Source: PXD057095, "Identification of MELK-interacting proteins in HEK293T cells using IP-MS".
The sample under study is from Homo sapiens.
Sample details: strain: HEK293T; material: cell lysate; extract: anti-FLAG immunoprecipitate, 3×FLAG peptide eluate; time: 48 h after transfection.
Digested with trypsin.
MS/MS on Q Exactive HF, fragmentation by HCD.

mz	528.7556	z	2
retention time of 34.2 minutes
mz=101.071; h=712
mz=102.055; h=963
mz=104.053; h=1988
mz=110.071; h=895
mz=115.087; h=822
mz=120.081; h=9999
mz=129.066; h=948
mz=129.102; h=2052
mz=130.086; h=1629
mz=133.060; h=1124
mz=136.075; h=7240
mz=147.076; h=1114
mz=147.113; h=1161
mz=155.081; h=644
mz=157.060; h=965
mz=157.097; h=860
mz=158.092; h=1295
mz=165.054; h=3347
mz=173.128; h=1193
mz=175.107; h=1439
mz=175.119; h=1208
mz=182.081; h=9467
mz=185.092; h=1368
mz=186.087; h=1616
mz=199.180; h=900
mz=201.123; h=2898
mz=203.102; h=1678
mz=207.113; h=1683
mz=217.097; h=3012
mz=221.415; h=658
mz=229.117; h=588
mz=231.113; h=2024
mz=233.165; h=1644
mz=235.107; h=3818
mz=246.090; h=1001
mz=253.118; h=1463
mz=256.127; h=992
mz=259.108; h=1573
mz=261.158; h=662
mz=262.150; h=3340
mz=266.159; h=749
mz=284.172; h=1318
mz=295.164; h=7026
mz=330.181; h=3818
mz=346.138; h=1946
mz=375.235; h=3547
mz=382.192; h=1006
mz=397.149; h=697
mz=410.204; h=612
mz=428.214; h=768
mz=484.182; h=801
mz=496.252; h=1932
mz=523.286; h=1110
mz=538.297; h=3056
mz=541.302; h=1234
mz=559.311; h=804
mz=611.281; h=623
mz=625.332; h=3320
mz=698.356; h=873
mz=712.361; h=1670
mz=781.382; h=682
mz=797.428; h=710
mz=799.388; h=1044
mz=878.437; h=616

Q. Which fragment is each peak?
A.
* 182.081 = y1
* 136.075 = Y immonium
* 235.107 = y2-H2O
* 104.053 = M immonium
* 203.102 = b2
* 253.118 = y2
* 175.107 = a2
* 185.092 = b2-H2O
* 541.302 = b6-H2O
* 256.127 = b3-H2O
* 559.311 = b6
* 428.214 = b5-H2O
* 611.281 = y5

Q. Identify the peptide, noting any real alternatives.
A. TTAATLMNAY (prob. 0.99)

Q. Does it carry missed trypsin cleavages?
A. None present.